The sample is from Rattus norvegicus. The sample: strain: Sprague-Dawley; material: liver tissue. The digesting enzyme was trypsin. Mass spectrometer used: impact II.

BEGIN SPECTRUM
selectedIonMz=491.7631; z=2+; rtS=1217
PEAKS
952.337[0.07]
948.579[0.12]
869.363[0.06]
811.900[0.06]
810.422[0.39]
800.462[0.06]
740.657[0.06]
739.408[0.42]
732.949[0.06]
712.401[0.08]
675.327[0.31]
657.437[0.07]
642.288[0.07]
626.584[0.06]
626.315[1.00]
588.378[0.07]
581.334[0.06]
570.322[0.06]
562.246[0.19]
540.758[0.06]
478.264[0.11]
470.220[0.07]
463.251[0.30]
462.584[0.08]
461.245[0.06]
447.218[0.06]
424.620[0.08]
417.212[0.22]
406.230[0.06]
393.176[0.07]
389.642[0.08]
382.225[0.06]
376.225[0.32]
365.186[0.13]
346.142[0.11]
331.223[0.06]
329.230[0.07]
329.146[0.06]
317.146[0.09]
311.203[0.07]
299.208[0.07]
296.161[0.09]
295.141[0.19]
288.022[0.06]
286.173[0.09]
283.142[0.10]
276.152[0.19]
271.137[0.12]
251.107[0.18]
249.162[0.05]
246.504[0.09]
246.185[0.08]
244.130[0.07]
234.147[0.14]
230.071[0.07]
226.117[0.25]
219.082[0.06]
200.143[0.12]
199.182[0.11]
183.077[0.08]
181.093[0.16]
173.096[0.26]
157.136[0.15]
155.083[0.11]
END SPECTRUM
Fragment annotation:
mz,ion
155.083,b2-H2O
226.117,b3-H2O
234.147,y2
244.130,b3
317.146,int. SAAS
376.225,y4
393.176,int. YSAA
463.251,y5
626.315,y6
739.408,y7
810.422,y8
First choice: ATALYSAASK (0.99)
Formula: C43H71N11O15
Calculated monoisotopic mass: 981.5131 Da
Error: -1.5 ppm
Intensity explained: 38%
Bond coverage: 6 of 9
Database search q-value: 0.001
Cleavage: one end was not made by the enzyme
Order taken from the database: A1-T2, S9-K10